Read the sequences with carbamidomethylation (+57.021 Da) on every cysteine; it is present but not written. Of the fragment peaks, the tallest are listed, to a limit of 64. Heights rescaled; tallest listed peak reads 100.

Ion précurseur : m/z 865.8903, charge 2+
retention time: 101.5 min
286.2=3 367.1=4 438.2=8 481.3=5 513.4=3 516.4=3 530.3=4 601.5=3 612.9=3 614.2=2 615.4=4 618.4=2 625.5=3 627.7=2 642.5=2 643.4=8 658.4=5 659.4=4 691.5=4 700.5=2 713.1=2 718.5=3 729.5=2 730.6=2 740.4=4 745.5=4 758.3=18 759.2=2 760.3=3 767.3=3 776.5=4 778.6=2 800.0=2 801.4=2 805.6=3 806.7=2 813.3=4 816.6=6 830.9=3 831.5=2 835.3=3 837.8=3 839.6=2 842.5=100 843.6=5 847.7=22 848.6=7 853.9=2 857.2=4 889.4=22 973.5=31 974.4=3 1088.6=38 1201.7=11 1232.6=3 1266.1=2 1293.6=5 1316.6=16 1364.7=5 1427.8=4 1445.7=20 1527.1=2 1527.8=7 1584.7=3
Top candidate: VWEDLDMPSGYAYGK
Conf.: 99%
Close rivals: none
PTMs: none
Molecular formula: C79H111N17O25S
Calculated monoisotopic mass: 1729.7658 Da
Precursor mass error: +0.2 ppm
Explained intensity: 73%
Backbone bonds with an ion: 13 of 14
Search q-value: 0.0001
Species: Bacillus subtilis
Ions assigned: 286.2 [b2], 367.1 [y3], 438.2 [y4], 530.3 [b4], 615.4 [a5], 625.5 [b5-H2O], 643.4 [b5], 658.4 [y6], 740.4 [b6-H2O], 745.5 [y7], 758.3 [b6], 759.2 [b6 M+1], 816.6 [y14++], 842.5 [y8], 843.6 [y8 M+1], 889.4 [b7], 973.5 [y9], 974.4 [y9 M+1], 1088.6 [y10], 1201.7 [y11], 1293.6 [b11], 1316.6 [y12], 1364.7 [b12], 1427.8 [y13-H2O], 1445.7 [y13], 1527.8 [b13], 1584.7 [b14]

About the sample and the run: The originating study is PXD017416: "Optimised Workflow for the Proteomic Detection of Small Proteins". Species sampled: Bacillus subtilis subsp. subtilis str. 168. The sample: strain: 168 trp+; material: cells; extract: trypsin digest; method: LTQ Orbitrap Elite, CID. Enzymatic digestion was performed using trypsin. Precursor fragmentation: CID. Fragment masses are of low resolution, good to about 0.5 m/z.